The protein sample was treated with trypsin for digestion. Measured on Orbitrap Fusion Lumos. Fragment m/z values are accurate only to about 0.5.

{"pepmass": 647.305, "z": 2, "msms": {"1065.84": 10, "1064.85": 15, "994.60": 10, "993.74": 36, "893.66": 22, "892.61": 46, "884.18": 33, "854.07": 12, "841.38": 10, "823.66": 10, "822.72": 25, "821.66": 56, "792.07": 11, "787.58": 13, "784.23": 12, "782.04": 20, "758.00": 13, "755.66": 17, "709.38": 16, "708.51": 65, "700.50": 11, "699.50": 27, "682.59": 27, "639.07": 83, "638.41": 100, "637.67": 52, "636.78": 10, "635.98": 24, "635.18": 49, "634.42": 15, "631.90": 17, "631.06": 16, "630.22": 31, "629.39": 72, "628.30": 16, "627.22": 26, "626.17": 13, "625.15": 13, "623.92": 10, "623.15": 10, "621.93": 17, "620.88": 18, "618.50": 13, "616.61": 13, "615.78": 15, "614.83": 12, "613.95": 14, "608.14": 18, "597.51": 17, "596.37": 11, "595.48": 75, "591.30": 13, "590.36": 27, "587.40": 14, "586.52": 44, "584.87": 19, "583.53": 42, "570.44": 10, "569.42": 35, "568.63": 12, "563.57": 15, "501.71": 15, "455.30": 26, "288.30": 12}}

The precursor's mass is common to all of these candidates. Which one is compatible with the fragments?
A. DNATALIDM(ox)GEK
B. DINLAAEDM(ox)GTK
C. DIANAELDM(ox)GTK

Option A, DNATALIDM(ox)GEK. Tally of matched b and y ions: 8 for A, 1 for B and 3 for C.

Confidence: very high, 99%
Fragment ions: y5+ at 595.48; y6+ at 708.51; y7+ at 821.66; y8+ at 892.61; y9+ at 993.74; y10+ at 1064.85; b6+ at 586.52; b7+ at 699.50; b5-H2O+ at 455.30; b6-NH3+ at 569.42; b7-NH3+ at 682.59; precursor-H2O++ at 638.41; b6-NH3+ isotope at 570.44; b6+ isotope at 587.40; y5+ isotope at 596.37; b7+ isotope at 700.50; y6+ isotope at 709.38; y7+ isotope at 822.72; y8+ isotope at 893.66; y9+ isotope at 994.60; y10+ isotope at 1065.84